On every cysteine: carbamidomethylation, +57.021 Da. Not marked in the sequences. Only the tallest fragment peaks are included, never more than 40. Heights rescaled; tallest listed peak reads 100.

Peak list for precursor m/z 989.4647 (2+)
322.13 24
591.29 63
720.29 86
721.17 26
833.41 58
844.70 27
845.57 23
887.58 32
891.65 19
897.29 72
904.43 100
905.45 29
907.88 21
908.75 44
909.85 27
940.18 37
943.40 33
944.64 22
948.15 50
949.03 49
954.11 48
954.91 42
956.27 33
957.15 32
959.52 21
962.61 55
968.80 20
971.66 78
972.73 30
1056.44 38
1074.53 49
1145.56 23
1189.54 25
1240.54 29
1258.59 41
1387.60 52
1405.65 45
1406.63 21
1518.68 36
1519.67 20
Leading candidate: ECGILTDDGIAIEGPDFR (confidence 99%)
Chemical formula: C84H132N22O31S
Precursor error: -0.1 ppm
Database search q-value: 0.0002
Neutral mass: 1976.915 Da
Residues the ladder does not order: E1-I4, T6-D7, G9-I10, G14-D16, F17-R18
Explained peaks: [(322.13, "y2"), (591.29, "y5"), (720.29, "y6"), (833.41, "y7"), (904.43, "y8"), (1074.53, "y10"), (1189.54, "y11"), (1405.65, "y13"), (1518.68, "y14"), (1145.56, "b11"), (1258.59, "b12"), (1387.60, "b13"), (943.40, "b9-18"), (1056.44, "b10-18"), (1240.54, "b12-18"), (721.17, "y6 iso1"), (905.45, "y8 iso1"), (1406.63, "y13 iso1"), (1519.67, "y14 iso1")]

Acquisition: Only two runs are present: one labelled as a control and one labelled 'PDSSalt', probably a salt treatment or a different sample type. Protease used: trypsin. Which fragmentation method? CID. Fragment masses are of low resolution, good to about 0.5 m/z.